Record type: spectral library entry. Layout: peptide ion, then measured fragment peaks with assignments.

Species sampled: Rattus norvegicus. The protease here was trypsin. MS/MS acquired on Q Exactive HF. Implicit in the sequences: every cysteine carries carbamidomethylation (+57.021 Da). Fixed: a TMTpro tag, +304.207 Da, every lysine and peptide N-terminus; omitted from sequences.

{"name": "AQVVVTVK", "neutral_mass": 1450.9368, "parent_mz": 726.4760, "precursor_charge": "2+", "x": [110.0713, 120.0808, 136.0757, 171.1128, 173.1498, 175.1189, 179.1696, 181.0973, 201.1234, 213.0872, 226.1188, 228.1343, 229.1183, 230.1702, 232.1769, 233.1804, 248.1936, 305.2145, 312.1918, 323.2251, 327.2022, 342.2025, 348.2568, 376.2516, 388.2880, 399.2244, 418.2983, 440.2833, 442.2731, 448.2341, 450.3165, 451.3201, 476.3161, 491.2959, 504.3104, 508.3416, 538.3532, 550.3887, 555.3567, 564.4041, 575.3839, 593.3423, 595.3751, 603.3788, 612.2982, 614.3837, 637.8854, 646.3969, 651.4364, 651.8818, 652.3953, 665.3471, 674.4534, 694.3931, 702.3361, 702.4479, 705.4063, 717.9628, 750.5051, 753.4435, 773.5189, 789.5159, 801.5157, 849.5732, 858.5276, 864.4755, 876.5168, 882.4855, 883.4853, 884.5525, 902.5632, 948.6415, 953.5218, 954.5257, 957.6091, 983.6210, 1001.6331, 1013.5102, 1059.6759, 1076.7017, 1109.6136, 1116.6511, 1147.7369, 1203.6844, 1219.7750, 1222.7822, 1226.6440, 1230.6530, 1272.7928, 1278.8053, 1283.7405, 1291.8094, 1295.6956, 1295.8229, 1407.7672, 1451.9462, 1464.8160, 1791.9780, 2017.1219, 2022.1433], "i": [14, 3, 5, 2, 2, 4, 2, 1, 5, 1, 1, 2, 4, 17, 4, 7, 2, 13, 2, 9, 1, 2, 7, 17, 6, 5, 3, 2, 2, 5, 1, 34, 2, 1, 22, 5, 1, 11, 2, 2, 7, 1, 4, 28, 1, 4, 1, 1, 27, 3, 6, 2, 3, 3, 2, 34, 2, 2, 23, 7, 2, 2, 28, 17, 2, 2, 2, 2, 2, 7, 15, 6, 3, 5, 1, 10, 5, 1, 1, 6, 2, 1, 4, 6, 2, 3, 2, 3, 1, 5, 1, 39, 3, 58, 4, 100, 3, 2, 4, 3], "annotation": ["", "", "", "", "", "", "", "", "internal VT", "", "", "internal QV", "", "", "", "", "", "whole tag", "", "", "internal QVV", "", "a1", "b1", "", "", "", "", "", "", "", "y1", "a2", "", "b2", "", "", "y2", "", "", "a3", "", "", "b3", "", "", "", "", "y3", "", "", "", "a4", "", "", "b4", "", "precursor-17^2+", "y4", "", "a5", "", "b5", "y5", "", "", "", "", "", "b6-18", "b6", "y6", "", "", "", "b7-18", "b7", "", "y7-17", "y7", "", "", "", "", "", "", "", "", "", "", "", "", "", "", "", "precursor", "", "", "", ""]}
Confidence: high

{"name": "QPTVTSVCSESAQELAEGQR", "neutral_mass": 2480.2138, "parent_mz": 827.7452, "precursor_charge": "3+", "x": [157.0609, 159.0765, 159.1127, 171.0764, 171.1128, 175.1190, 181.0971, 189.0870, 199.0713, 200.1030, 217.0820, 220.0750, 230.0594, 248.0701, 252.1344, 256.1292, 258.1085, 260.1066, 270.1451, 286.1033, 287.1349, 303.1777, 304.1140, 305.2143, 326.1458, 329.1458, 343.1733, 347.1382, 359.1018, 360.1991, 371.1926, 377.1126, 381.2133, 405.2782, 416.1786, 425.2006, 432.2706, 432.7487, 433.2730, 446.1342, 464.1448, 489.2417, 560.2787, 567.3116, 585.3682, 587.3517, 603.3792, 613.3631, 631.3736, 673.3631, 684.4363, 686.4169, 702.4474, 712.4315, 730.4422, 784.3922, 787.4581, 795.4685, 802.4054, 813.4792, 831.4896, 856.4847, 882.5002, 890.5277, 900.5110, 912.4533, 913.4380, 918.5216, 930.4639, 966.4629, 971.5866, 981.5687, 984.4777, 989.5958, 999.5798, 1001.5015, 1017.5903, 1070.5234, 1071.5100, 1086.6118, 1088.5337, 1149.6239, 1177.6212, 1199.5605, 1217.5764, 1264.6521, 1286.5980, 1287.5876, 1304.6086, 1355.6169, 1393.6960, 1446.6294, 1447.6195, 1462.7156, 1464.6389, 1480.7306, 1563.7068, 1650.7402, 1751.7900, 1808.8660], "i": [3, 3, 4, 6, 3, 20, 5, 4, 3, 4, 5, 3, 4, 7, 4, 3, 8, 3, 5, 6, 3, 5, 3, 4, 3, 4, 4, 3, 10, 50, 3, 7, 4, 6, 3, 3, 4, 3, 100, 8, 3, 34, 49, 3, 6, 3, 11, 67, 72, 50, 5, 3, 12, 74, 79, 8, 2, 6, 51, 30, 60, 4, 54, 3, 94, 9, 15, 44, 62, 3, 3, 3, 3, 7, 53, 50, 50, 4, 7, 5, 81, 3, 20, 9, 30, 4, 5, 7, 61, 5, 8, 5, 13, 3, 75, 5, 10, 7, 3, 7], "annotation": ["", "internal SA", "", "internal TS-18", "", "y1", "", "internal TS", "internal SE-18", "internal AQ", "internal SE", "internal CS-28", "internal CS-18", "internal CS", "", "", "internal QE", "internal VC", "", "internal SES-18", "internal SAQ", "y2", "internal SES", "whole tag", "", "internal AQE", "y3-17", "internal SVC", "internal CSE-18", "y3", "internal QEL", "internal CSE", "", "a1", "internal ESAQ", "", "", "", "b1", "", "internal CSES", "y4", "y5", "", "", "", "a3", "b3-18", "b3", "y6", "", "", "a4", "b4-18", "b4", "y7-18", "", "", "y7", "b5-18", "b5", "", "", "a6", "b6-18", "y8-18", "y8-17", "b6", "y8", "", "", "", "y9-17", "a7", "b7-18", "y9", "b7", "y10-18", "y10-17", "", "y10", "a8", "b8", "y11-18", "y11", "b9", "y12-18", "y12-17", "y12", "", "b10", "y13-18", "y13-17", "b11-18", "y13", "b11", "y14", "y15", "y16", "b14"]}
Confidence: high

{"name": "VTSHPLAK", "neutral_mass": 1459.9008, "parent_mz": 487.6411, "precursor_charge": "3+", "x": [110.0712, 111.0552, 156.0767, 179.0926, 179.1697, 183.1491, 197.1033, 211.1440, 225.0983, 230.1703, 233.1802, 235.1189, 282.1813, 290.1821, 293.1947, 305.2144, 323.2252, 326.1457, 330.1915, 343.1972, 361.2212, 362.2177, 374.2363, 376.2877, 388.2876, 403.2800, 404.2828, 420.2417, 428.2869, 440.2841, 450.3171, 451.3198, 461.3041, 477.3358, 503.3265, 505.3303, 521.3539, 522.3569, 548.3367, 556.3413, 564.3674, 569.2856, 572.3541, 574.3035, 574.3527, 577.3739, 591.3577, 592.3624, 634.4382, 635.4411, 645.4269, 667.4207, 683.4165, 700.4236, 701.4263, 711.4106, 729.4212, 731.4911, 732.4940, 826.4740, 851.5415, 869.5525, 911.5625, 939.5578, 956.5883, 1010.5959, 1057.6346, 1138.6377, 1140.6326, 1146.6611, 1148.6635, 1150.6764, 1152.6720, 1282.7476, 1286.7679, 1299.7697, 1304.7865, 1460.9080], "i": [99, 2, 1, 2, 1, 45, 3, 18, 1, 7, 4, 3, 4, 2, 1, 7, 2, 1, 1, 1, 1, 2, 1, 6, 3, 1, 22, 3, 1, 1, 1, 32, 3, 1, 1, 25, 5, 100, 4, 2, 10, 2, 5, 2, 29, 4, 3, 72, 2, 48, 1, 2, 7, 1, 51, 19, 57, 2, 66, 4, 4, 2, 9, 5, 1, 4, 2, 2, 3, 1, 2, 2, 3, 1, 2, 9, 16, 7], "annotation": ["immonium H", "", "", "", "", "internal PL-28", "internal SH-28", "internal PL", "internal SH", "", "", "internal HP", "internal PLA", "", "", "whole tag", "", "internal TSH", "", "", "", "", "", "a1", "", "", "b1", "", "", "", "", "y1", "", "a2", "", "b2", "", "y2", "", "", "a3", "", "", "", "b3-18", "", "", "b3", "", "y3", "", "", "", "", "a4", "b4-18", "b4", "", "y4", "b5", "", "y5", "a6", "b6", "y6", "b7", "y7", "", "", "", "", "", "", "", "", "", "", "precursor"]}
Confidence: high

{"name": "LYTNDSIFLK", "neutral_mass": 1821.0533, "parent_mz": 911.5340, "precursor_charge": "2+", "x": [120.0807, 136.0757, 175.1189, 201.1234, 229.1182, 230.1702, 233.1803, 305.2144, 319.1725, 323.2251, 344.1453, 390.3038, 418.2985, 433.2154, 451.3200, 457.2294, 507.1505, 546.2990, 564.4041, 581.3624, 617.3217, 635.3324, 645.3682, 682.4100, 711.4730, 746.4161, 770.4006, 780.3846, 798.3955, 824.5567, 859.5001, 883.4829, 902.5291, 974.5270, 998.5115, 1010.5481, 1026.6190, 1061.5588, 1093.5869, 1111.5966, 1118.5808, 1138.5885, 1140.6729, 1205.6125, 1241.7106, 1254.6184, 1258.6648, 1348.6221, 1365.6436, 1367.7050, 1371.7494, 1404.7701, 1478.7279, 1517.8561, 1589.8914, 1591.8977, 1593.7552, 1643.9058, 1647.9222, 1660.9250, 1665.9409, 1722.7977, 1805.0378, 1822.0602], "i": [1, 4, 1, 1, 1, 3, 1, 2, 1, 1, 4, 1, 6, 5, 7, 1, 1, 8, 3, 3, 1, 5, 4, 2, 6, 6, 2, 2, 19, 1, 5, 1, 3, 4, 3, 11, 1, 4, 1, 6, 9, 3, 2, 10, 3, 13, 5, 1, 12, 4, 4, 5, 1, 1, 1, 2, 2, 1, 2, 14, 17, 1, 3, 100], "annotation": ["immonium F", "immonium Y", "", "", "", "", "", "whole tag", "", "", "", "a1", "b1", "", "y1", "", "", "", "y2", "b2", "", "", "", "b3", "y3", "", "", "", "", "y4", "", "", "precursor-18^2+", "", "b6", "", "y6", "", "b7-18", "b7", "", "", "", "", "y8", "", "b8", "", "", "", "b9", "y9", "", "", "", "", "", "", "", "", "", "", "", "precursor"]}
Confidence: high

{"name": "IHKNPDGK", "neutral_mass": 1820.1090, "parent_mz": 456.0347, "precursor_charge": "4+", "x": [110.0713, 158.9642, 175.1190, 185.0921, 194.6475, 195.0765, 212.1030, 213.0871, 220.6450, 225.8883, 230.1703, 233.1805, 243.8990, 248.1941, 271.6901, 285.6899, 293.0771, 304.2110, 305.2146, 312.1773, 319.8753, 322.2406, 323.2252, 387.2845, 388.2880, 390.3038, 405.3146, 411.2470, 417.2956, 418.2986, 440.2831, 451.3199, 461.3042, 465.2843, 473.2943, 493.8347, 507.3385, 508.3416, 511.3684, 519.3573, 527.3627, 547.3525, 555.3577, 558.3222, 565.2999, 570.3731, 572.3843, 575.3472, 605.3585, 611.3616, 622.3654, 623.3690, 633.3527, 684.4114, 702.4133, 720.4214, 754.9376, 759.4341, 800.4114, 817.4393, 831.5339, 832.5429, 834.4637, 845.4334, 849.5696, 872.5399, 900.5630, 917.5873, 941.5664, 945.5787, 946.5838, 959.6647, 987.6594, 1004.6866, 1042.6326, 1056.6819, 1073.7080, 1101.7012, 1110.6455, 1121.6091, 1157.6609, 1198.7589, 1266.7682, 1277.7349, 1296.7578, 1313.7812, 1352.7438, 1355.7676, 1403.8177, 1436.8317, 1490.8488, 1493.8618, 1500.8405, 1509.8793, 1591.9539, 1647.9773, 1659.9788, 1664.9949, 1804.0889, 1820.1190], "i": [100, 1, 3, 5, 2, 3, 1, 7, 2, 2, 11, 3, 2, 2, 1, 2, 2, 2, 48, 1, 3, 2, 8, 2, 45, 19, 5, 2, 5, 85, 5, 10, 2, 2, 2, 2, 2, 51, 2, 2, 14, 6, 38, 2, 2, 2, 9, 3, 3, 2, 2, 34, 6, 5, 4, 56, 3, 1, 7, 2, 3, 6, 5, 5, 2, 1, 2, 2, 4, 5, 11, 13, 26, 6, 2, 12, 18, 54, 3, 3, 6, 3, 3, 12, 2, 10, 2, 2, 6, 5, 3, 3, 3, 8, 3, 4, 3, 9, 3, 4], "annotation": ["immonium H", "", "", "internal PD-28", "", "", "internal NP", "internal PD", "", "", "", "", "", "", "", "", "", "", "whole tag", "", "", "", "", "", "", "a1", "", "", "", "b1", "", "y1", "", "", "", "", "", "y2", "", "internal KN-28", "a2", "internal KN", "b2", "", "", "", "", "", "y3-18", "", "", "y3", "", "internal HKN", "y7^2+", "y4", "", "internal KNPD", "", "y5-17", "", "", "y5", "", "", "", "", "", "", "", "", "a3", "b3", "", "", "", "a4", "b4", "", "", "", "b5", "y6", "", "b6-17", "b6", "", "", "y7", "", "", "", "", "", "", "", "", "", "", ""]}
Confidence: high